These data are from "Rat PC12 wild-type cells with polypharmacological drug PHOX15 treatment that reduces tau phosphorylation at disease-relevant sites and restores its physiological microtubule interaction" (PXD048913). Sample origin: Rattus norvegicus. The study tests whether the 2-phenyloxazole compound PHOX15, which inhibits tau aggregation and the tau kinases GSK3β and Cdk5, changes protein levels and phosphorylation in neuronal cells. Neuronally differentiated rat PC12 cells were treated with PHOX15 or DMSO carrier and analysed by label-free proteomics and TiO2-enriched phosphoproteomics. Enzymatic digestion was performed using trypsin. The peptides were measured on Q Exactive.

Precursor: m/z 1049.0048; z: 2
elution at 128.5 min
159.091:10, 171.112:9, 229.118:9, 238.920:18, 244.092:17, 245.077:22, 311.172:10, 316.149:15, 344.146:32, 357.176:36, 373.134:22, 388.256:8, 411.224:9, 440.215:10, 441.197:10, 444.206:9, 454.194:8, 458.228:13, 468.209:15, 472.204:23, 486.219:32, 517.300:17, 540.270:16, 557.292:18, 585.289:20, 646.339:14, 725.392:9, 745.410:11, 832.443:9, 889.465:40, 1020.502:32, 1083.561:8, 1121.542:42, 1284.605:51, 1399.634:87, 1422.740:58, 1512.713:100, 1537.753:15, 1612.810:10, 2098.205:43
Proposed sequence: LGADEVIDYTMGSVEEQLK
Confidence: 99%
Monoisotopic mass: 2095.9984 Da | Share of listed intensity explained: 70% | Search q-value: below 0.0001 | Source protein: Reticulon 4 interacting protein 1 (Rtn4ip1, A0ABK0LH61) | Precursor neutral mass: 2095.995 Da
Fragment annotation:
159.091:10 "none", 171.112:9 "b2", 229.118:9 "EV internal", 238.920:18 "none", 244.092:17 "GAD internal", 245.077:22 "DE internal", 311.172:10 "none", 316.149:15 "SVE internal", 344.146:32 "DEV internal", 357.176:36 "b4", 373.134:22 "GADE internal", 388.256:8 "y3", 411.224:9 "none", 440.215:10 "none", 441.197:10 "none", 444.206:9 "none", 454.194:8 "none", 458.228:13 "none", 468.209:15 "b5-18", 472.204:23 "none", 486.219:32 "b5", 517.300:17 "y4", 540.270:16 "none", 557.292:18 "a6", 585.289:20 "b6", 646.339:14 "y5", 725.392:9 "none", 745.410:11 "y6", 832.443:9 "y7", 889.465:40 "y8", 1020.502:32 "y9", 1083.561:8 "none", 1121.542:42 "y10", 1284.605:51 "y11", 1399.634:87 "y12", 1422.740:58 "none", 1512.713:100 "y13", 1537.753:15 "none", 1612.810:10 "none", 2098.205:43 "none"